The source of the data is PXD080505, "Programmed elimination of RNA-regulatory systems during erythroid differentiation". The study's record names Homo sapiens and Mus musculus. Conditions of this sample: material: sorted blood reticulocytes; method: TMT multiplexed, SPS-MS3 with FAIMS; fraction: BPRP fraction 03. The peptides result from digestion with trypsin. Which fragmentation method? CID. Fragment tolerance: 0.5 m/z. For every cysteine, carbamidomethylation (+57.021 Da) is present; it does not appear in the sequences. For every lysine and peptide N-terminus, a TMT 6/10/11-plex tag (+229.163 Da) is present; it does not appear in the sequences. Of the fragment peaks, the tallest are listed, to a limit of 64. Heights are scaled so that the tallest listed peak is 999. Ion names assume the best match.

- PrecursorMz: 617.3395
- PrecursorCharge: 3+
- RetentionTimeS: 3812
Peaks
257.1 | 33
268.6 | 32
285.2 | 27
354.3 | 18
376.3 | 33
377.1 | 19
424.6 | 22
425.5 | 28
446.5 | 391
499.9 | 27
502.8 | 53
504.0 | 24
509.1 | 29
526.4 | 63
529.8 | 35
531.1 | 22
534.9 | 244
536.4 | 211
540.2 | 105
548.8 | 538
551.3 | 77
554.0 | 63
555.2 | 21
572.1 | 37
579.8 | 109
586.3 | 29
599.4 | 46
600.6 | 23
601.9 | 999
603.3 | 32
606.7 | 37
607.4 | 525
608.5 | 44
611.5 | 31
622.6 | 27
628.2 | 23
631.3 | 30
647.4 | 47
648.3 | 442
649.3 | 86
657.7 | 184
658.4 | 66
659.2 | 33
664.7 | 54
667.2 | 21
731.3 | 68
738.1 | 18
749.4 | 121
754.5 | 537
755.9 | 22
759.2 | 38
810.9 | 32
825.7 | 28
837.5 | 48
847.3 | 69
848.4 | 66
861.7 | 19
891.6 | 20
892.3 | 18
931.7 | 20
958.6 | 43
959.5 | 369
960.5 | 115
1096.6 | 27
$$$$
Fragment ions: [(376.3, "y(1) +K"), (536.4, "y(2) +C"), (607.4, "y(3) +A"), (754.5, "y(4) +F"), (891.6, "y(5) +H"), (446.5, "y(5)(2+)"), (502.8, "y(6)(2+) +L"), (551.3, "y(7)(2+) +P"), (601.9, "y(8)(2+) +T"), (648.3, "b(4)"), (749.4, "b(5) +T"), (959.5, "b(7) +PL"), (1096.6, "b(8) +H"), (548.8, "b(8)(2+)"), (657.7, "b(10)(2+) +FA"), (608.5, "y(3) isotope"), (649.3, "b(4) isotope"), (960.5, "b(7) isotope")]
Best hit: VGFDTPLHFACK
ID confidence: almost certain
Modifications: only the fixed ones
Monoisotopic mass: 1848.9962 Da
Precursor mass error: +0.2 ppm
Bond coverage: 8 of 11
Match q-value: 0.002
Protein: Ankyrin repeat and LEM domain-containing protein 2 (Ankle2, Q6P1H6)
Observed mass: 1848.997 Da